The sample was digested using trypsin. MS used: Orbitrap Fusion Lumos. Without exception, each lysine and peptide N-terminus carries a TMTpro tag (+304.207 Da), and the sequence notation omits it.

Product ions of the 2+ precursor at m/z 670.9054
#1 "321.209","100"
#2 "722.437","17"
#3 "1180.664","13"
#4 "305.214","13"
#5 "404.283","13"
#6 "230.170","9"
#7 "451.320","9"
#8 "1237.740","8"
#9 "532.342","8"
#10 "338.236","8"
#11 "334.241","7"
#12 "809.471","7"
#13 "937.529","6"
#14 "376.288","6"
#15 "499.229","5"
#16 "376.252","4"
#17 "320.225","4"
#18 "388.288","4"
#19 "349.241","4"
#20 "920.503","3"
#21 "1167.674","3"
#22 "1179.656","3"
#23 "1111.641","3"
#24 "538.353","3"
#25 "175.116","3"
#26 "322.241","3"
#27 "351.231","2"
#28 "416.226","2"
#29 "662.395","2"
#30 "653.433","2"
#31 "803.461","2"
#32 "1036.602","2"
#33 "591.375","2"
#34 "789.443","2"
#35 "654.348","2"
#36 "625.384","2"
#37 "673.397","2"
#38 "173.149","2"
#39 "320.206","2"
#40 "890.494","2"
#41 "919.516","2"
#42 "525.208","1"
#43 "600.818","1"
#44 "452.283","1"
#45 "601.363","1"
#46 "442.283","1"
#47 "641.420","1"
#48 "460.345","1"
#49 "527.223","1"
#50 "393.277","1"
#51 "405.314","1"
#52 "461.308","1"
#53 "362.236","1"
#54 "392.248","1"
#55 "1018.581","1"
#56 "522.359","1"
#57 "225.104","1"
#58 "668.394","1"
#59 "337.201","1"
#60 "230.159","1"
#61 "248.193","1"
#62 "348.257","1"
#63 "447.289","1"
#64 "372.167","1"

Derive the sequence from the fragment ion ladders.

Precursor m/z 670.9054, charge 2+, neutral mass 1339.796 Da.

y series | from C-terminus | start H2O + H+ (19.018):
y1 451.320: +432.302 = K(+304.21)
y2 538.353: +87.033 = S
y3 625.384: +87.031 = S
y4 722.437: +97.053 = P
y5 809.471: +87.034 = S
y6 937.529: +128.058 = Q
Gap from the last y ion to MH+: 403.27 = V with the terminal +304.21

For the b series, read from the N-terminus and start from a proton (1.007):
b1 404.283: +403.276 = V with the terminal +304.21
b2 532.342: +128.059 = Q
b 803.461: +271.119 = a gap that fits D + R (order open)
b 890.494: +87.033 = S
The whole peptide (MH+ - H2O) lies 432.30 above the last b ion, matching K(+304.21)

The peptide that matches is VQSPSSK, with a calculated mass of 1339.796 Da.

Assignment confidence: 99%
Fragment ions: [(451.320, "y(1) +K"), (538.353, "y(2) +S"), (625.384, "y(3) +S"), (722.437, "y(4) +P"), (809.471, "y(5) +S"), (937.529, "y(6) +Q"), (404.283, "b(1) +V"), (532.342, "b(2) +Q"), (803.461, "b(5) +SPS"), (890.494, "b(6) +S"), (919.516, "y(6)-H2O"), (920.503, "y(6)-NH3"), (601.363, "b(3)-H2O"), (376.288, "a(1)"), (591.375, "a(3)"), (662.395, "prec-NH3++"), (305.214, "intact tag")]